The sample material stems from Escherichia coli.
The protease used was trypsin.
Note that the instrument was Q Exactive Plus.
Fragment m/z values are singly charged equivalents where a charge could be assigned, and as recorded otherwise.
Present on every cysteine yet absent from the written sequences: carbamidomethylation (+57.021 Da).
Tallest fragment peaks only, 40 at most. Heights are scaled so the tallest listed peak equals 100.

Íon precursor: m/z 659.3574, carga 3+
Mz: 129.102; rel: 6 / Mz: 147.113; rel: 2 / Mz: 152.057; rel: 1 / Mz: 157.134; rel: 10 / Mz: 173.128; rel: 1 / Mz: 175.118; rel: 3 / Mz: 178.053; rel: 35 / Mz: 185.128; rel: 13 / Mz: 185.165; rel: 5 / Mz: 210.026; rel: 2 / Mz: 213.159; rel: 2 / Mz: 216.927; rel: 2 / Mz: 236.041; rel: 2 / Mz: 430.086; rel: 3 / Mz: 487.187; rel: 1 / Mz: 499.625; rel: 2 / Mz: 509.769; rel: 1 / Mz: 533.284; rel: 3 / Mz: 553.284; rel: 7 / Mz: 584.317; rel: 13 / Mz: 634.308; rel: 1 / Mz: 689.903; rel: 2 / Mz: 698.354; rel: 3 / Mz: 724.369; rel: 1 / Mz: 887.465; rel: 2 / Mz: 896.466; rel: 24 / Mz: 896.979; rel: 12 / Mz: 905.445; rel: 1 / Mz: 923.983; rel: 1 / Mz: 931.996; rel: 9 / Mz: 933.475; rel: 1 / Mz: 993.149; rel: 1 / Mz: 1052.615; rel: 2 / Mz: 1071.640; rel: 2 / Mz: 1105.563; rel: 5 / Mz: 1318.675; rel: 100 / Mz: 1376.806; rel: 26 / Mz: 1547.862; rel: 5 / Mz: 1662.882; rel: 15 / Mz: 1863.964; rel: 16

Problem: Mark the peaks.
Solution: y_1+ = 175.118, y_5+ = 584.317, y_6+ = 698.354, y_9+ = 1052.615, y_12+ = 1376.806, y_14+ = 1547.862, y_15+ = 1662.882, y_16++ = 896.466, y_17++ = 931.996, b_2+ = 185.128, y_16-H2O++ = 887.465, a_2+ = 157.134

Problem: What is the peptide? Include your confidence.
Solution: IAEDGNPQVLIKNPPSQR - high